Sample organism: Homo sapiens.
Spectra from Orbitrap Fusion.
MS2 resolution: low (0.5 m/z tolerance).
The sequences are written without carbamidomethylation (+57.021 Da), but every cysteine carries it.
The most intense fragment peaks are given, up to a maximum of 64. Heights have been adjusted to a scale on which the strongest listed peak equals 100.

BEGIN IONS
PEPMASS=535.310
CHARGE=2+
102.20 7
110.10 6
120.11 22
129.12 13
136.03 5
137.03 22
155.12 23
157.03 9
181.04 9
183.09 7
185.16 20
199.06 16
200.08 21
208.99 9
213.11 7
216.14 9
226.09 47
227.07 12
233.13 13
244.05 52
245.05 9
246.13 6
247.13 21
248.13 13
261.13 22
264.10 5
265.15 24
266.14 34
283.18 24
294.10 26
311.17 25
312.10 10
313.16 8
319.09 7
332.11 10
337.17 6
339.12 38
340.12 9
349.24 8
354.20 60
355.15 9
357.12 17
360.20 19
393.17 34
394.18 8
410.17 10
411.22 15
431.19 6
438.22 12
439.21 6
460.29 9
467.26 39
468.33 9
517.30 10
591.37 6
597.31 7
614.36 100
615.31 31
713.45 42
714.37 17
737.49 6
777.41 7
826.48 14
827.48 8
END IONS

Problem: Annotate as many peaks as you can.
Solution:
120.11,imm. F
137.03,y1-H2O
155.12,y1
216.14,a2
226.09,b2-H2O
244.05,b2
265.15,y2-H2O
266.14,y2-NH3
283.18,y2
337.17,y3-NH3
339.12,b3-H2O
354.20,y3
355.15,y3 iso1
357.12,b3
438.22,b4-H2O
467.26,y4
468.33,y4 iso1
597.31,y5-NH3
614.36,y5
615.31,y5 iso1
713.45,y6
714.37,y6 iso1
826.48,y7
827.48,y7 iso1

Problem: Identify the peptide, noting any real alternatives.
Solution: ENLVFLAQK[Label:13C(6)15N(2)]
Reliability: 99%
Alternative assignments: none

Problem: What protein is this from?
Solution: Signal transducer and activator of transcription 5A (STAT5A, P42229), residues 528 to 536; it is shared, with other genes numbering 1.